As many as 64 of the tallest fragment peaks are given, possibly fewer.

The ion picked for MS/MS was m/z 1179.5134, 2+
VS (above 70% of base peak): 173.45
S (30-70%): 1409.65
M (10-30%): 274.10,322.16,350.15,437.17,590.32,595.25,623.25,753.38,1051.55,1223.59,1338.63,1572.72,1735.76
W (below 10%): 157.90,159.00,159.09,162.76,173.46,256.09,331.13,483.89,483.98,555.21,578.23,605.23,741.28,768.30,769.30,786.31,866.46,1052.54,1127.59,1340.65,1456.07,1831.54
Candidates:
  GSEYWYYADGDGQIYSNEIK 0.99
PTMs: none | Chemical formula: C107H144N24O37 | Monoisotopic mass: 2357.0124 Da | Explained intensity: 62% | Bond coverage: 11 of 19 | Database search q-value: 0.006 | Source protein: Cell wall-binding repeat protein (CLOSTASPAR_06705, C0DBP8) | Residues: 260-279 | Observed mass: 2357.012 Da | Termini: one end was not made by the enzyme
Fragment annotation: immonium W (159.09); b3-H2O (256.09); b3 (274.10); int. YW-CO (322.16); int. SNE (331.13); int. YW (350.15); b4 (437.17); y5 (590.32); a5 (595.25); b5-H2O (605.23); b5 (623.25); y6 (753.38); b6-H2O (768.30); b6 (786.31); y7 (866.46); y9 (1051.55); y11 (1223.59); y12 (1338.63); y13 (1409.65); y14 (1572.72); y15 (1735.76)

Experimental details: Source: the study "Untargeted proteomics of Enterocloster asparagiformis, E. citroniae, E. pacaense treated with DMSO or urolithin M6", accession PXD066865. Sample details: material: cell lysate; treatment: vehicle (DMSO); time: 4 h. Cleaved with trypsin. Instrument | Orbitrap Fusion.